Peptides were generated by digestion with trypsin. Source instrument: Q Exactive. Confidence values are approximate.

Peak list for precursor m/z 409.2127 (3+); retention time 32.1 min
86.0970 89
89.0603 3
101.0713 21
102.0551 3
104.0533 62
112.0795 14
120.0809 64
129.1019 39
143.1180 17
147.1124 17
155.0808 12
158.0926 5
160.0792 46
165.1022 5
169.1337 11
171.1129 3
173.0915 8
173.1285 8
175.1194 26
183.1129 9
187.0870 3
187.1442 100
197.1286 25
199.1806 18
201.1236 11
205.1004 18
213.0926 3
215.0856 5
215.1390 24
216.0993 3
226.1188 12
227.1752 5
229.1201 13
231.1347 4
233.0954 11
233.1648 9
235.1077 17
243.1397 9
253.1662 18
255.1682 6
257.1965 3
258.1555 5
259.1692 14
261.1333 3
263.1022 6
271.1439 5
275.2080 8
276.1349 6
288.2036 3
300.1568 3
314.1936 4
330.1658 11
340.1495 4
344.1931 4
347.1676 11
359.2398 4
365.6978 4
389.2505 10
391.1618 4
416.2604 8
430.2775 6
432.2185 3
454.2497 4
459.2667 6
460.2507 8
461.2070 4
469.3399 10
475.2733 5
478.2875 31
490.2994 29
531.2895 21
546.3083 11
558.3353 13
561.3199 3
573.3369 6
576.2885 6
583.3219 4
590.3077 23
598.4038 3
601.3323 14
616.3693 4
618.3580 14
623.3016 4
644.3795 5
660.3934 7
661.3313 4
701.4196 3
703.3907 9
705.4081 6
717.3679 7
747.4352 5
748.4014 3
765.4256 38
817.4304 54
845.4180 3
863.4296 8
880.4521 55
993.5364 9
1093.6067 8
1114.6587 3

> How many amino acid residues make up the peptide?
10 amino acid residues.

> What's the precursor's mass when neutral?
It comes to 1224.616 Da, via (m/z − 1.00728) × 3.

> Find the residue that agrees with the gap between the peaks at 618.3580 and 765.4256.
The gap amounts to 147.0676; the matching residue is phenylalanine (F) at residue mass 147.0684.

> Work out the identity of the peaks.
147.1124 = y1 | 275.2080 = y2 | 389.2505 = y3 | 490.2994 = y4 | 618.3580 = y5 | 765.4256 = y6 | 880.4521 = y7 | 993.5364 = y8 | 233.0954 = b2 | 461.2070 = b4 | 129.1019 = y1-18 | 257.1965 = y2-18 | 601.3323 = y5-17 | 748.4014 = y6-17 | 863.4296 = y7-17 | 432.2185 = y7-17^2 | 215.0856 = b2-18 | 205.1004 = a2 | 330.1658 = int TLD | 344.1931 = int TNK | 391.1618 = int DFQ | 86.0970 = imm(L/I) | 101.0713 = imm(Q) | 104.0533 = imm(M) | 120.0809 = imm(F)

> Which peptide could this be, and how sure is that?
MTLDFQTNKK 99%

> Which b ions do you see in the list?
b2 and b4.

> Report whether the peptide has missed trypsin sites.
The chain stayed uncut after K9, which makes 1.

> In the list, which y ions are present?
y1, y2, y3, y4, y5, y6, y7 and y8.

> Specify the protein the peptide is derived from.
40S ribosomal protein S17 (LOC112285098, A0A7I4EE61, Physcomitrium patens), residues 47 to 56; the same sequence is also encoded elsewhere (other genes: 2).